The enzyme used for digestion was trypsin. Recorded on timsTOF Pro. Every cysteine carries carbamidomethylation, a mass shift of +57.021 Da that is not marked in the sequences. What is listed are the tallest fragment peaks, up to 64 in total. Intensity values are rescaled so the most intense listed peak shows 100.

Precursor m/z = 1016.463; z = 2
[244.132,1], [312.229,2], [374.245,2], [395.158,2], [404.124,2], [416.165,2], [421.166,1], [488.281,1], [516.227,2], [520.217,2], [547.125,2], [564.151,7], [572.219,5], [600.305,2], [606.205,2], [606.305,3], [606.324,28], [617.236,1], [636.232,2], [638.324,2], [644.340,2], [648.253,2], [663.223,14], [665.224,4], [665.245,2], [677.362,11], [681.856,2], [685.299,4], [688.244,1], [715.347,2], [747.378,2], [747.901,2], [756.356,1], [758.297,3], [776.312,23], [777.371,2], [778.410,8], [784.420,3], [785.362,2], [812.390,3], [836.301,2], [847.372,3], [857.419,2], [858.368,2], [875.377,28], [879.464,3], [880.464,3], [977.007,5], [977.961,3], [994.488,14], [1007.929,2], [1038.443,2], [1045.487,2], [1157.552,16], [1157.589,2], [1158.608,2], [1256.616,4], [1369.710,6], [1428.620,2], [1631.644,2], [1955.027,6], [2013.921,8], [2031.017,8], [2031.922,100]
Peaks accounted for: precursor at 2031.922, y5 at 606.324, b8 at 875.377, b7 at 776.312, y10 at 1157.552, y9 at 994.488, b6 at 663.223, y6 at 677.362, y7 at 778.410, b5 at 564.151, y12 at 1369.710, y11 at 1256.616, b7-18 at 758.297, y8 at 879.464, b9 at 1038.443, b4 at 404.124, internal VLV at 312.229
Putative peptide: GADCCVLVYDTTAPNTFK 0.99
Formula: C87H134N22O30S2
Calculated monoisotopic mass: 2030.9078 Da
Stretches of unproven order: G1-C4, P14-K18